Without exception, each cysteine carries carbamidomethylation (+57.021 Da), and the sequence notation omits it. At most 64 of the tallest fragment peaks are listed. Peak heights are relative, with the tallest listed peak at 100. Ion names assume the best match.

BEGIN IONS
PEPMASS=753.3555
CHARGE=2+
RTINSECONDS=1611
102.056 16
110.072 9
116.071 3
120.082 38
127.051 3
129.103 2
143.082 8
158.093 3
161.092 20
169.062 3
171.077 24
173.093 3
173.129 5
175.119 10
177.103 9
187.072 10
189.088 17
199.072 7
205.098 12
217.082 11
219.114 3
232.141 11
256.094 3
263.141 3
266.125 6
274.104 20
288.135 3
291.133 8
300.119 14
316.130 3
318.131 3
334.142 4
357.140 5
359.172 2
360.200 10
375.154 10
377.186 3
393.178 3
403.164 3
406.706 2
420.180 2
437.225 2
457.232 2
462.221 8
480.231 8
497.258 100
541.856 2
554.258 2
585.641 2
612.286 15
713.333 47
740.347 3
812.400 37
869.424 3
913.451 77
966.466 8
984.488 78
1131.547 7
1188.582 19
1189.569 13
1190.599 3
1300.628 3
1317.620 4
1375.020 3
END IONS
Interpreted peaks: 175.119 [y1+ +R], 232.141 [y2+ +G], 360.200 [y3+ +Q], 497.258 [y4+ +H], 612.286 [y5+ +D], 713.333 [y6+ +T], 812.400 [y7+ +V], 406.706 [y7++], 913.451 [y8+ +T], 457.232 [y8++], 984.488 [y9+ +A], 1131.547 [y10+ +F], 1188.582 [y11+ +G], 1317.620 [y12+ +E], 189.088 [b2+ +TS], 318.131 [b3+ +E], 375.154 [b4+ +G], 158.093 [y1-NH3+], 480.231 [y4-NH3+], 171.077 [b2-H2O+], 300.119 [b3-H2O+], 357.140 [b4-H2O+], 161.092 [a2+], 169.062 [int(EG-H2O)], 173.093 [int(AT)], 177.103 [int(GF-CO)], 187.072 [int(EG)], 199.072 [int(SE-H2O)], 205.098 [int(GF)], 217.082 [int(SE)], 219.114 [int(FA)], 256.094 [int(SEG-H2O)], 266.125 [int(HQ)], 274.104 [int(SEG)], 316.130 [int(EGF-H2O)], 334.142 [int(EGF)], 377.186 [int(GFAT)], 102.056 [imm(E)], 110.072 [imm(H)], 120.082 [imm(F)]
Peptide candidates:
1) TSEGFATVTDHQGR (confidence 99%)
Elemental formula: C62H96N20O24
Error: +3.9 ppm
Explained intensity: 87%
Bonds covered: 12 of 13
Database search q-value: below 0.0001
Stretches of unproven order: T1-S2

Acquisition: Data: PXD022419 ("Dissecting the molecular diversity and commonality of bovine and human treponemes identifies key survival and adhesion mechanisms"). Conditions of this sample: material: cell pellet. Proteins were subjected to digestion with trypsin. Note that the instrument was Q Exactive.